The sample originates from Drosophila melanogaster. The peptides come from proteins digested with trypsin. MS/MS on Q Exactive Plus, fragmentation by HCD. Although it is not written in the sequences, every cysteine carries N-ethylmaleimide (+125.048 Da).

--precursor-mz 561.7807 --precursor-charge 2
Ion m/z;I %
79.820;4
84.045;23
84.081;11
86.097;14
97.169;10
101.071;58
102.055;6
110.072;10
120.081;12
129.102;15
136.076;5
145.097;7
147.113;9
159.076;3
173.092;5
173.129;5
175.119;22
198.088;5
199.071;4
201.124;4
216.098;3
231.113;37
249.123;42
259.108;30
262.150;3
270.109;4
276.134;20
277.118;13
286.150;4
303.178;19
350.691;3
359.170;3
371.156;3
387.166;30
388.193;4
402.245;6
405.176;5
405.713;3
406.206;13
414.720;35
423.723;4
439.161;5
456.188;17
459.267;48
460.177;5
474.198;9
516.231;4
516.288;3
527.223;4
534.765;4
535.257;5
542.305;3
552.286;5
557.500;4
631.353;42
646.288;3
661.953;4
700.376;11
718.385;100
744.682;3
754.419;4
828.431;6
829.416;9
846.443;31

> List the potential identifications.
{"EFQSATGVQR": "almost certain"}

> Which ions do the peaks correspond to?
y7+	718.385
Q immonium	101.071
y4+	459.267
y6+	631.353
a2+	249.123
y8-H2O++	414.720
y8+	846.443
b3-H2O+	387.166
b2-H2O+	259.108
E-H2O immonium	84.045
y1+	175.119
int FQ	276.134
y2+	303.178
b2+	277.118
F immonium	120.081
y7-H2O+	700.376
y8-NH3+	829.416
b4-H2O+	474.198
int AT-CO	145.097
a1+	102.055
y3+	402.245
y8-H2O+	828.431
int QS-H2O	198.088
int AT	173.092
b3+	405.176
y8++	423.723
y2-NH3+	286.150
b6-H2O+	646.288
int QS	216.098
y7-H2O++	350.691
int SA	159.076
y5-H2O+	542.305

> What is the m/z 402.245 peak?
m/z 402.245 is assigned as y3+, that is, the last 3 residues (VQR), charge 1+.

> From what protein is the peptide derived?
SD03094p (mop, Q960G3), residues 477 to 486.

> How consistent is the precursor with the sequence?
Compared with the calculated m/z (561.7805), the error amounts to +0.3 ppm.